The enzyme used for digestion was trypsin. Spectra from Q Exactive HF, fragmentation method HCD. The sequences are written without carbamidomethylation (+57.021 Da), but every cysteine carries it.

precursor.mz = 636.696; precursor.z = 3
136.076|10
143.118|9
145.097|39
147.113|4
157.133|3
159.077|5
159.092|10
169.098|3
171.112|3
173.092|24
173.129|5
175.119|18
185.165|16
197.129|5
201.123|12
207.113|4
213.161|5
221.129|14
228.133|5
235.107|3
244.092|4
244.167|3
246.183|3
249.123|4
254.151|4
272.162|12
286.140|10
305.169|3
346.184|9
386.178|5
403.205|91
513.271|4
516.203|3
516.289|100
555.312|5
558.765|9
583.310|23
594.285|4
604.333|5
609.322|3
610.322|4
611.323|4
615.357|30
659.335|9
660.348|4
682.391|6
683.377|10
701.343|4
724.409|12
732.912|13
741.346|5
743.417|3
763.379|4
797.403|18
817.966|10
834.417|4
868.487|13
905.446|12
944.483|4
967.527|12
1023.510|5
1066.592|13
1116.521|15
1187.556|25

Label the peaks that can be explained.
145.097 a2 | 147.113 y1 | 173.092 b2 | 246.183 y2 | 254.151 internal-TGI-H2O | 272.162 internal-TGI | 286.140 internal-VDA | 611.323 y5 | 683.377 y12²⁺ | 724.409 y6 | 732.912 y13²⁺ | 817.966 y15²⁺ | 868.487 y16²⁺ | 967.527 y8 | 1066.592 y9

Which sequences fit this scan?
TATGIVDALVDKINNHVK - good, 90%

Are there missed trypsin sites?
1 found, after K12.

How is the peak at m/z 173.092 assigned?
m/z 173.092: b2, the first 2 residues (TA), charge 1+.